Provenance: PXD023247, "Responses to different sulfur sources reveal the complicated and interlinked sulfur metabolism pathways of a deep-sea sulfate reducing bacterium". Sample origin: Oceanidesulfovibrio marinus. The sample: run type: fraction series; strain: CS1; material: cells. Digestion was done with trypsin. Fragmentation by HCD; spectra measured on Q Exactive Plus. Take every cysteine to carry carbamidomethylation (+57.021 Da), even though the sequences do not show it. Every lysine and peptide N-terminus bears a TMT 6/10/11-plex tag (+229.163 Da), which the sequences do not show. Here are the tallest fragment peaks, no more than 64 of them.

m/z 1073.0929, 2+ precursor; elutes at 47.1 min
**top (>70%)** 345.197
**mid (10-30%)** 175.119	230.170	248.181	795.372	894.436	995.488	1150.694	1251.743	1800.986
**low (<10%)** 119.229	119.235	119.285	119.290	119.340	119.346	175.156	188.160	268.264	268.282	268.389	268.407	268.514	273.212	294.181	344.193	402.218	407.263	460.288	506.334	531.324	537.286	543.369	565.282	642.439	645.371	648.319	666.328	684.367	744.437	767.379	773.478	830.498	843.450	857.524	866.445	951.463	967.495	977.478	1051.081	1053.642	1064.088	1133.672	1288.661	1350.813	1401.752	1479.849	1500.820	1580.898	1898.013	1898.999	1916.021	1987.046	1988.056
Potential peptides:
1. N[+0.9840]GYTEVTPPVIVNATALR, 99%
PTMs: deamidation on N1
Molecular formula: C93[13C]4H158N23[15N]O30
Precursor mass error: +1.5 ppm
Bond coverage: 14 of 17
Protein: Serine--tRNA ligase (serS, A0A6P1ZL60)
Position in protein: 189-206
Species: Oceanidesulfovibrio marinus
Measured neutral mass: 2144.171 Da
Order not fixed by the main ion series: P9-V10, T15-L17
Labelled peaks:
m/z 175.119: y_1
m/z 460.288: y_4
m/z 531.324: y_5
m/z 645.371: y_6
m/z 744.437: y_7
m/z 857.524: y_8
m/z 1053.642: y_10
m/z 1150.694: y_11
m/z 1251.743: y_12
m/z 1350.813: y_13
m/z 1479.849: y_14
m/z 1580.898: y_15
m/z 1800.986: y_17
m/z 345.197: b_1
m/z 402.218: b_2
m/z 565.282: b_3
m/z 666.328: b_4
m/z 795.372: b_5
m/z 894.436: b_6
m/z 995.488: b_7
m/z 1288.661: b_10
m/z 1401.752: b_11
m/z 1500.820: b_12
m/z 1133.672: y_11-NH3
m/z 648.319: b_4-H2O
m/z 977.478: b_7-H2O
m/z 537.286: a_3
m/z 767.379: a_5
m/z 866.445: a_6
m/z 967.495: a_7
m/z 1064.088: p-H2O^2
m/z 294.181: internal PPV
m/z 407.263: internal PPVI
m/z 506.334: internal PPVIV
m/z 230.170: whole tag